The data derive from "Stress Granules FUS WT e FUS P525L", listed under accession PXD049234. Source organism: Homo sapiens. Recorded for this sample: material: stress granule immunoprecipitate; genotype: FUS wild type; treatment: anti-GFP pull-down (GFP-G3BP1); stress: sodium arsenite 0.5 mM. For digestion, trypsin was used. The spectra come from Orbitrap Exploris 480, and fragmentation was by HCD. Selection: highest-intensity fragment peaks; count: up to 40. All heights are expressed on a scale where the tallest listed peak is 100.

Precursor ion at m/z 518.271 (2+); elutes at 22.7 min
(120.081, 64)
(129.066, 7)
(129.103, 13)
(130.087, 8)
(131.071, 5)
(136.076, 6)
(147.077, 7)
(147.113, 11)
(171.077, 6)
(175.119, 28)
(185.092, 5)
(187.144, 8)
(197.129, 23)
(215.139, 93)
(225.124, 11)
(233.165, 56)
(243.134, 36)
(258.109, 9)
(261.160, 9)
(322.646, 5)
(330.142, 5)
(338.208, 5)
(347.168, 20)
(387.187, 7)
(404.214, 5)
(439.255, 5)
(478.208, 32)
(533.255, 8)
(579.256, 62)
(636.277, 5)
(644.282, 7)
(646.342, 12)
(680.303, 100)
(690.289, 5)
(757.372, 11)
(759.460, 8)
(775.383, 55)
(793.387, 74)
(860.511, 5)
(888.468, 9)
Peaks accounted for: 147.113 (y1 +K), 404.214 (y3 +QE), 533.255 (y4 +E), 646.342 (y5 +L), 775.383 (y6 +E), 888.468 (y7 +I), 261.160 (b2 +FI), 129.103 (y1-18), 130.087 (y1-17), 387.187 (y3-17), 757.372 (y6-18), 233.165 (a2), 120.081 (imm. F)
Assignment: FIELEQEK
ID confidence: confident, 99%
Close rivals: n/a
Mods: none
Elemental formula: C47H74N10O16
Calculated mass: 1034.5284 Da
Share of listed intensity explained: 31%
Bond coverage: 6 of 7
Protein match: A-kinase anchor protein 9 (AKAP9, Q99996)
Residues: 2037-2044
Neutral mass: 1034.527 Da
Another precursor seems to contribute: ELLTTMGDR/2 at m/z 518.26, with 175.119 (y1), 243.134 (b2), 347.168 (y3), 478.208 (y4), 579.256 (y5), 680.303 (y6), 793.387 (y7)